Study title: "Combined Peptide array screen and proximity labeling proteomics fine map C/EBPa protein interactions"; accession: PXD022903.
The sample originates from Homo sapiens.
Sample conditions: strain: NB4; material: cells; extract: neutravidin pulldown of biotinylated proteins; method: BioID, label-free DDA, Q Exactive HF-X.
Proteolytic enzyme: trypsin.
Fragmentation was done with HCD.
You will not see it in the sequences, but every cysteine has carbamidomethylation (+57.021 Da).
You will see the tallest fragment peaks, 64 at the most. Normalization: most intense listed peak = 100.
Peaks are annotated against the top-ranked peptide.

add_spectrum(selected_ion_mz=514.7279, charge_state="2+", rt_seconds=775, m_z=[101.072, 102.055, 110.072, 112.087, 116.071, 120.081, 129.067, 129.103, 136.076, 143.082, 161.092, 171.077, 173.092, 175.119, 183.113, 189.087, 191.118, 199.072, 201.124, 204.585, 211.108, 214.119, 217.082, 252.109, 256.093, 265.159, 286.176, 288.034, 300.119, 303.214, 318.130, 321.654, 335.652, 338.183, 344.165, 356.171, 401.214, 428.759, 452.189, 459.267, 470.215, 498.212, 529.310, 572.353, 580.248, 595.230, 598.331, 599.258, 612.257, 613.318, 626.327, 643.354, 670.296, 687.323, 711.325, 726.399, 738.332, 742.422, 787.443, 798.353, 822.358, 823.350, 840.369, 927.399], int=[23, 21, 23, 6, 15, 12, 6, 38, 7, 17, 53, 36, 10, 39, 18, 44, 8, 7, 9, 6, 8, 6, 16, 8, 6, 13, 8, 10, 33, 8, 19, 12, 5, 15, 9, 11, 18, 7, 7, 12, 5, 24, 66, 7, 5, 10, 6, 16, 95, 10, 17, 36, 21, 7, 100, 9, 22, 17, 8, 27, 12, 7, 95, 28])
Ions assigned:
  102.06 immonium E
  112.09 immonium R-NH3
  136.08 immonium Y
  161.09 a2
  171.08 b2-H2O
  175.12 y1
  189.09 b2
  199.07 int. SE-H2O
  214.12 int. VN
  217.08 int. SE
  300.12 b3-H2O
  318.13 b3
  338.18 y2
  498.21 y3
  595.23 y4-NH3
  612.26 y4
  711.33 y5
  822.36 y6-H2O
  840.37 y6
  927.40 y7
Top candidate: TSEVNCYR
Assignment confidence: firm, 99%
Chemical formula: C41H65N13O16S
Calculated mass: 1027.4393 Da
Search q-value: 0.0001
Species: Homo sapiens
Measured neutral mass: 1027.441 Da
Another precursor seems to contribute: AFHNEAQVNPERK, charge 3, m/z 513.93; its peaks: y2 303.21, b3 356.17, b4 470.22, y4 529.31, b5 599.26, y5 643.35, b6 670.30, y6 742.42, b7 798.35